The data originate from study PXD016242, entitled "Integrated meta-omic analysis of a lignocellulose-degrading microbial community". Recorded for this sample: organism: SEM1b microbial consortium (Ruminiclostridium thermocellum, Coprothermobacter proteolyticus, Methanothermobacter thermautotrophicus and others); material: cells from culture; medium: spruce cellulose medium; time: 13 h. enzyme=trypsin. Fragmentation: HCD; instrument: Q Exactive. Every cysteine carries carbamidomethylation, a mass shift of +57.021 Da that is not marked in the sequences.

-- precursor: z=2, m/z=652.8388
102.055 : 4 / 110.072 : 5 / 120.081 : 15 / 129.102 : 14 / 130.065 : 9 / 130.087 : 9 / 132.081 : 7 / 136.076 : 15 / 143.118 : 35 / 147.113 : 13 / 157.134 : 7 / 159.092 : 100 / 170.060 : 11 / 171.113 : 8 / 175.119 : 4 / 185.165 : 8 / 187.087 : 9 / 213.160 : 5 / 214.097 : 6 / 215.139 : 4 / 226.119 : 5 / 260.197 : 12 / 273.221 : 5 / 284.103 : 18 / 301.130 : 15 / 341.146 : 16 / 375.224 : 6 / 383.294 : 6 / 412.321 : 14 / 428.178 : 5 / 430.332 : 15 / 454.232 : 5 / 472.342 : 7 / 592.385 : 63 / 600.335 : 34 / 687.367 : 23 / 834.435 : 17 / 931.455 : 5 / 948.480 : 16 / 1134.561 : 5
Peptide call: GIWNFSPQDLK (confidence 99%)
Modified residues: none | Formula: C61H89N15O17 | Monoisotopic mass: 1303.6561 Da | Cleavages seen: 8 of 10 | Protein: Redox-sensing transcriptional repressor Rex (rex, L7VRI1) | Residues: 165-175 | Organism: Thermoclostridium stercorarium | Observed mass: 1303.663 Da | Order not fixed by the main ion series: G1-I2, P7-Q8
Peak labels: [(120.081, "imm. F"), (129.102, "y1-H2O"), (130.087, "y1-NH3"), (143.118, "a2"), (147.113, "y1"), (159.092, "imm. W"), (171.113, "b2"), (226.119, "int(PQ)"), (260.197, "y2"), (301.130, "int(WN)"), (341.146, "int(PQD)"), (375.224, "y3"), (428.178, "int(SPQD)"), (454.232, "int(PQDL)"), (600.335, "y5"), (687.367, "y6"), (834.435, "y7"), (931.455, "y8-NH3"), (948.480, "y8"), (1134.561, "y9")]